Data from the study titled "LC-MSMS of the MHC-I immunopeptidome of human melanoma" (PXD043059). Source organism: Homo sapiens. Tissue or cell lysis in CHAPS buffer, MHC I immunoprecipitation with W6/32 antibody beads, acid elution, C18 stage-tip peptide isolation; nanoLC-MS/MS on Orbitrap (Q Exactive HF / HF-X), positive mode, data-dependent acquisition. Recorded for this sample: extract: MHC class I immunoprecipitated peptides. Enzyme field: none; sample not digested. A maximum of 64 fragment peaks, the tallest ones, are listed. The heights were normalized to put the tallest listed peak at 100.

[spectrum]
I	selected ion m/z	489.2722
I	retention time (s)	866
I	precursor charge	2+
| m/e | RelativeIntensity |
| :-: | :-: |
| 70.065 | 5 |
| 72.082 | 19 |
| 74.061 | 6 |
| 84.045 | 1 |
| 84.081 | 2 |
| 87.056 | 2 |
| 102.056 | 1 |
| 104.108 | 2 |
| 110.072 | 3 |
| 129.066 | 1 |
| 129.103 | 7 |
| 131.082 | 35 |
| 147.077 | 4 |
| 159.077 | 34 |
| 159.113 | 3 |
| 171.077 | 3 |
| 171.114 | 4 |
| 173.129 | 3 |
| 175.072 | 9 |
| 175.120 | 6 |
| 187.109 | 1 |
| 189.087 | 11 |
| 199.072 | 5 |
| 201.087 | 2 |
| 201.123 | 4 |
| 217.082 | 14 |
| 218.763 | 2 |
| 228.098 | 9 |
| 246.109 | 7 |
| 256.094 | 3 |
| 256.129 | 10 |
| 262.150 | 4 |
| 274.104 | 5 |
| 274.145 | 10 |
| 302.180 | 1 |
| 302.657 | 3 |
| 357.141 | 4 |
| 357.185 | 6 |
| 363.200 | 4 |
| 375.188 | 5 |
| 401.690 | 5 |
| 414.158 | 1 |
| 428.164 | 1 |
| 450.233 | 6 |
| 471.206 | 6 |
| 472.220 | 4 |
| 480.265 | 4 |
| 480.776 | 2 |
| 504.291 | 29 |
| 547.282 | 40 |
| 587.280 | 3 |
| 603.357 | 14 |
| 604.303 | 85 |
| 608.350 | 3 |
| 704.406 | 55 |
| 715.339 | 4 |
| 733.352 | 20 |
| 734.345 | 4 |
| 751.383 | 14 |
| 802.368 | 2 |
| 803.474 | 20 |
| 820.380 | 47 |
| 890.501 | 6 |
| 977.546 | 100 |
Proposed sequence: SSVTVKSNR
Probability: 0.99
Molecular formula: C39H72N14O15; Precursor mass error: -0.3 ppm; Share of listed intensity explained: 41%; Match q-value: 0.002; Measured neutral mass: 976.530 Da; Order not shown by the fragments: K6-N8
Peaks accounted for: 175.120 y1, 504.291 y4, 603.357 y5, 302.180 y5++, 704.406 y6, 803.474 y7, 890.501 y8, 175.072 b2, 274.145 b3, 375.188 b4, 256.129 b3-H2O, 147.077 a2, 480.265 p-H2O++, 977.546 p, 72.082 imm. V, 74.061 imm. T, 84.081 imm. K-NH3, 87.056 imm. N